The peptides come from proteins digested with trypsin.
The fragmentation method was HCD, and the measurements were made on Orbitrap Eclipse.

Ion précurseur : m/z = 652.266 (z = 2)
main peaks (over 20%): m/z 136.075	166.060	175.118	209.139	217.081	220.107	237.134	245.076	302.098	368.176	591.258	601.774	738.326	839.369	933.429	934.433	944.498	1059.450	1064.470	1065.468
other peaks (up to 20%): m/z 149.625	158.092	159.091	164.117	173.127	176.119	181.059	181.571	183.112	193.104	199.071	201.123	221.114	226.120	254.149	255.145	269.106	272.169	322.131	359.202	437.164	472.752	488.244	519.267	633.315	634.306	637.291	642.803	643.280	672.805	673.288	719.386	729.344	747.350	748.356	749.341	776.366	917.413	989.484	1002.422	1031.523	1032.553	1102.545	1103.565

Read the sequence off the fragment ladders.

A neutral mass of 1302.517 Da follows from the precursor at m/z 652.266 with charge 2+.

y ladder as read from the C-terminus, with water plus a proton (19.018) as the base:
y1 175.118: +156.100 = R
y2 272.169: +97.051 = P
y3 359.202: +87.033 = S
y4 488.244: +129.042 = E
y5 591.258: +103.014 = C
y6 738.326: +147.068 = F
y7 839.369: +101.043 = T
y8 1002.422: +163.053 = Y
y9 1059.450: +57.028 = G
How far from the last y ion to MH+? 244.07 = a gap consistent with D + E, or M(+15.99) + P

b series, N-terminal end first, starting from the mass of a proton (1.007):
b2 245.076: +244.069 = a gap consistent with D + E, or M(+15.99) + P
b3 302.098: +57.022 = G

That gives {244.069}GYTFCESPR; these steps do not settle the rest.

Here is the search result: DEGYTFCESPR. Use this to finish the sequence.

244.069 Da is DE, whose residues add up to 244.070.
The whole peptide comes to 1302.519 Da, against 1302.517 measured.

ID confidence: confident
Labelled peaks: {"175.118": "y1", "272.169": "y2", "359.202": "y3", "488.244": "y4", "591.258": "y5", "738.326": "y6", "839.369": "y7", "1002.422": "y8", "1059.450": "y9", "245.076": "b2", "302.098": "b3", "158.092": "y1-NH3", "255.145": "y2-NH3", "217.081": "a2", "136.075": "Imm-Y", "176.119": "y1 iso1"}